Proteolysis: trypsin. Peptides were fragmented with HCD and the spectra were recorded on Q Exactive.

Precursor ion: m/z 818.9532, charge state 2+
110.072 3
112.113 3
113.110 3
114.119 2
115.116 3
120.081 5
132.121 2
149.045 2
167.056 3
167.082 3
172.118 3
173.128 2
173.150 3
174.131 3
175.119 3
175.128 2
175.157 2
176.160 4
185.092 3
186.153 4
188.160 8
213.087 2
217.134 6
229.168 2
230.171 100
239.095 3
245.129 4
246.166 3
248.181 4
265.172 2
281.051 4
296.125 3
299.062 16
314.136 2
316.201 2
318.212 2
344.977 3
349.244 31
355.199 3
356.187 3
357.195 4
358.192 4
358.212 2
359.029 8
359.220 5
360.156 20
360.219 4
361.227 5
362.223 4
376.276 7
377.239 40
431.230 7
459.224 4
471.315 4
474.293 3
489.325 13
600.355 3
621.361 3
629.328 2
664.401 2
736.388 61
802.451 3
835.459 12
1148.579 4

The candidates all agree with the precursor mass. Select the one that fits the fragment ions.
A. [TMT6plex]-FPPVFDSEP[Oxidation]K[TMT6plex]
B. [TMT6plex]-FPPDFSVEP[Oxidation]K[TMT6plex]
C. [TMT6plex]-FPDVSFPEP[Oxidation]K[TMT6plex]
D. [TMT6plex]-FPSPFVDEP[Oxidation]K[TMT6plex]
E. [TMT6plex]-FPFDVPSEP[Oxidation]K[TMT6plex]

The answer is E, [TMT6plex]-FPFDVPSEP[Oxidation]K[TMT6plex]. Count of matched b and y ions: 5 for A, 5 for B, 5 for C, 5 for D and 9 for E.

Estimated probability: 0.90
Peaks accounted for: 120.081 is immonium F | 230.171 is whole tag | 296.125 is internal PSE-H2O | 314.136 is internal PSE | 349.244 is a1 | 360.156 is internal PFD | 376.276 is y1 | 377.239 is b1 | 459.224 is internal PFDV | 471.315 is y2-H2O | 474.293 is b2 | 489.325 is y2 | 600.355 is y3-H2O | 621.361 is b3 | 736.388 is b4 | 802.451 is y5 | 835.459 is b5 | 1148.579 is b8